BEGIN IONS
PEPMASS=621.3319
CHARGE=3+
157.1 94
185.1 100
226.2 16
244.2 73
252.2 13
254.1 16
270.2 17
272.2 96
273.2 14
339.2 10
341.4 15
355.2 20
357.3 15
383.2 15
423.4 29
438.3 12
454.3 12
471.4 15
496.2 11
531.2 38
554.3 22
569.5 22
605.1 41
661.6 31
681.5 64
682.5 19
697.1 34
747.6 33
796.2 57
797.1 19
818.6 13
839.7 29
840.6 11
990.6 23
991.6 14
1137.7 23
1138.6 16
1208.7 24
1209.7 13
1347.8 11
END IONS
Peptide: SPSPTALAFGDHPIVQPK (0.99)
Modifications: none | Molecular formula: C85H132N22O25 | Monoisotopic mass: 1860.9734 Da | Cleavages seen: 12 of 17 | Taxon: Homo sapiens | Neutral mass: 1860.974 Da | Cleavage: one end was not made by the enzyme
Peak annotations: a2+ (157.1), b2+ (185.1), y2-H2O+ (226.2), y2+ (244.2), b3-H2O+ (254.1), b3+ (272.2), y6++ (341.4), y3-NH3+ (355.2), y4-NH3+ (454.3), y4+ (471.4), y9++ (496.2), y15+++ (531.2), y10++ (569.5), y11++ (605.1), y12++ (661.6), y6+ (681.5), y6+ iso1 (682.5), y13++ (697.1), y14++ (747.6), y15++ (796.2), y7+ (818.6), y16++ (839.7), y9+ (990.6), y9+ iso1 (991.6), y10+ (1137.7), y10+ iso1 (1138.6), y11+ (1208.7), y11+ iso1 (1209.7)

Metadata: Taxonomy: Homo sapiens. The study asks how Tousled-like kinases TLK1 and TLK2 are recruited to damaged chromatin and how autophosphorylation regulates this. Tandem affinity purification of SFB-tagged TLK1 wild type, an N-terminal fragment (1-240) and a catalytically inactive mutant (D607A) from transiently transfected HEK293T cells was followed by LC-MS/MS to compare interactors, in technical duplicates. The sample: strain: HEK293T; material: cells; treatment: tandem affinity purification with SFB-TLK1 bait; extract: streptavidin and S-protein affinity purified complexes. Digestion of the proteins employed trypsin. Measurements were performed with Orbitrap Fusion Lumos as the instrument. Fragment m/z values are accurate only to about 0.5.